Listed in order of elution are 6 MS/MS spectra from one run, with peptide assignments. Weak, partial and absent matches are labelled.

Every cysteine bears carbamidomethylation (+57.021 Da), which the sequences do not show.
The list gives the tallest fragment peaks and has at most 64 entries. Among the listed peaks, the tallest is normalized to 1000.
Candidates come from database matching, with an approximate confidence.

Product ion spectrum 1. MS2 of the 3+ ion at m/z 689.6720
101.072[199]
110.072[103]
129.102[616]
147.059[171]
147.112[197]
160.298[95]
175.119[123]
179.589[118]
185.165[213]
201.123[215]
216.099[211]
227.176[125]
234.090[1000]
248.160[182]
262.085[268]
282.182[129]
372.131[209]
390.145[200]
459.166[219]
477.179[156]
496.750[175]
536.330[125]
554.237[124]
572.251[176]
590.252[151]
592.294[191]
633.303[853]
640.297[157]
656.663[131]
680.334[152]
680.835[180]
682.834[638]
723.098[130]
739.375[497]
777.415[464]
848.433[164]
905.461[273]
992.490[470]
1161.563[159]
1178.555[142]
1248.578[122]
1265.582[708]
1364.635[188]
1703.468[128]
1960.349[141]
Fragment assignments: {"Imm-Q": 101.07, "y1-18": 129.10, "a1": 147.06, "y1": 147.11, "internal SI": 201.12, "internal SQ": 216.10, "internal II": 227.18, "a2": 234.09, "y2": 248.16, "b2": 262.09, "b3-18": 372.13, "b3": 390.15, "b4-18": 459.17, "b4": 477.18, "y10^2+": 496.75, "b5-18": 572.25, "b5": 590.25, "y5": 592.29, "y13^2+": 633.30, "y14^2+": 682.83, "y15^2+": 739.38, "y7": 777.42, "y8": 848.43, "y9": 905.46, "y10": 992.49, "y12": 1178.56, "y13-17": 1248.58, "y13": 1265.58}
Proposed peptide: [Carbamyl]-MSQSIIVSGESGAGKTENTK [0.85]

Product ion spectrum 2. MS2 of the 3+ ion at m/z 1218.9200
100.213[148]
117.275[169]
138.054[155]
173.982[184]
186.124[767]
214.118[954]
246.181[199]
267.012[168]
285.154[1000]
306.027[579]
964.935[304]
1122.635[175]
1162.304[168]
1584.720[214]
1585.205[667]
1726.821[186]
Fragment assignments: {"a2": 186.12, "b2": 214.12, "y2": 246.18, "b3": 285.15, "y18^2+": 964.94, "y31^2+": 1584.72}
Proposed peptide: NVAVTPSSADRVANGDGIPGDEQAENKEDDQAGVVK as its M+2 isotope [0.35]; NVAVTPSSADRVAN[Deamidated]GDGIPGDEQAENKEDDQAGVVK as its M+1 isotope [0.25]

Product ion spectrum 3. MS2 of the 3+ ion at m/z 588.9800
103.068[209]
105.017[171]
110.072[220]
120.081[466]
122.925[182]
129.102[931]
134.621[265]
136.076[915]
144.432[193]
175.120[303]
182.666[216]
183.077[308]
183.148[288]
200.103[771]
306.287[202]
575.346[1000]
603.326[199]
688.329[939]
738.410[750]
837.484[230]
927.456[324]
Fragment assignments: {"Imm-Y": 136.08, "y1": 175.12, "y5": 575.35, "b6": 688.33, "y6": 738.41, "y7": 837.48, "b9": 927.46}
Proposed peptide: LSDRTDPAAVYSLVTR as its M+1 isotope [0.90]

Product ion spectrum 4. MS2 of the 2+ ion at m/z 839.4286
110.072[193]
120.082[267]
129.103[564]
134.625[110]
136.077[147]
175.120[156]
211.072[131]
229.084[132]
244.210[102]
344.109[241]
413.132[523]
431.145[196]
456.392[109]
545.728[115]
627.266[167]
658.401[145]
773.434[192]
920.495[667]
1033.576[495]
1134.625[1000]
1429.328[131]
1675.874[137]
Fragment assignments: {"Imm-F": 120.08, "y1": 175.12, "b2-18": 211.07, "b2": 229.08, "b3": 344.11, "b4-18": 413.13, "b4": 431.15, "b6-18": 627.27, "y5": 658.40, "y6": 773.43, "y7": 920.50, "y8": 1033.58, "y9": 1134.63}
Proposed peptide: [Acetyl]-DADSITLFDVQQKR [0.85]

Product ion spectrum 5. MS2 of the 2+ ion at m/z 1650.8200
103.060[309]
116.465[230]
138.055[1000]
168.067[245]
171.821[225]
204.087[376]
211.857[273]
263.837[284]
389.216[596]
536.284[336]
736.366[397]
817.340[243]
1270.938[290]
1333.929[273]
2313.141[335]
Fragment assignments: {"y4": 389.22, "y5": 536.28, "y7": 736.37}
Proposed peptide: YLTESYGTGQDIDDRIVEANPLLEAFGNAK as its M+1 isotope [0.55]

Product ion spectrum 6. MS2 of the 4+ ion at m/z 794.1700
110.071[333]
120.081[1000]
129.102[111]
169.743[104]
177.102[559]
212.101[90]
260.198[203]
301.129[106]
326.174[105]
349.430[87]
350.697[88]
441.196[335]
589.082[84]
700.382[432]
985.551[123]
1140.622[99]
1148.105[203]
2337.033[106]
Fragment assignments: {"Imm-H": 110.07, "Imm-F": 120.08, "y1-18": 129.10, "a2": 177.10, "y2": 260.20, "internal YH": 301.13, "y6^2+": 350.70, "internal PDLD": 441.20, "y6": 700.38, "y10": 1140.62}
Proposed peptide: GFFNIYHPLDPVAYRLEPMIVPDLDLK as its M+1 isotope [0.50]; GFFN[Deamidated]IYHPLDPVAYRLEPMIVPDLDLK [0.05]

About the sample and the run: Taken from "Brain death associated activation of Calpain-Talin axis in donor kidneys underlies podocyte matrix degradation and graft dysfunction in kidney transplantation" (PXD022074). The biological material was derived from Homo sapiens. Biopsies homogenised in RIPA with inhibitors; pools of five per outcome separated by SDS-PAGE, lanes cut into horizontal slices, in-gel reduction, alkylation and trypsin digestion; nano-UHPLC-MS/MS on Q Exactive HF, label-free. Sample conditions: run type: fraction series; material: kidney cortex biopsy, pooled; fraction: gel slice 06. The protein sample was treated with trypsin for digestion. The measurements were made on Q Exactive HF.